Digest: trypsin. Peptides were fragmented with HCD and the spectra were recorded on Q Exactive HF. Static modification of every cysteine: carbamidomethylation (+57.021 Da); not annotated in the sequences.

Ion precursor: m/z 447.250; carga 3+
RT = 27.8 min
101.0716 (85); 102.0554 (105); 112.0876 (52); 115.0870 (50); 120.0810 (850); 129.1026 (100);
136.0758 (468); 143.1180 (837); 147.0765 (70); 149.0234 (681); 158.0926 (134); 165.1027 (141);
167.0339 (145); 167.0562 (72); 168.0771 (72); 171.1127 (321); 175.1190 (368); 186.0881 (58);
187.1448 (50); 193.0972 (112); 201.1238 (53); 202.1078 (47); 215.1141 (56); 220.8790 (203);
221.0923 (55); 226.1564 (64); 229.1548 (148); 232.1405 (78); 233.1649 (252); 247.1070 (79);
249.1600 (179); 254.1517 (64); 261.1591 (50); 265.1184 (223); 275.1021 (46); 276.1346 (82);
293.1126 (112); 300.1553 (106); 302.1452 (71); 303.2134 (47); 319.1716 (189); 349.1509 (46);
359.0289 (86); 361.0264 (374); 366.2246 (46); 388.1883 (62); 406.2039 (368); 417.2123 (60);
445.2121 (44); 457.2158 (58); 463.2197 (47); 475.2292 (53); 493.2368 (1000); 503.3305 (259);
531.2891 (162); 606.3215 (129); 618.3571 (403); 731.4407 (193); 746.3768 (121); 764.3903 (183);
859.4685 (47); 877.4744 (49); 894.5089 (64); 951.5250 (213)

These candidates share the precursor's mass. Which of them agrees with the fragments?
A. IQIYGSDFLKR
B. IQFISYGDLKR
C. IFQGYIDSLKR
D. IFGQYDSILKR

Candidate C.

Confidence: 99%
Interpreted peaks: y(1) = 175.1190, y(2) = 303.2134, y(4) = 503.3305, y(5) = 618.3571, y(6) = 731.4407, y(6)^2 = 366.2246, y(7) = 894.5089, y(8) = 951.5250, b(2) = 261.1591, y(1)-NH3 = 158.0926, y(7)-NH3 = 877.4744, y(9)-H2O^2 = 531.2891, a(2) = 233.1649, int. QGY = 349.1509, Q immonium = 101.0716, R-NH3 immonium = 112.0876, F immonium = 120.0810, Y immonium = 136.0758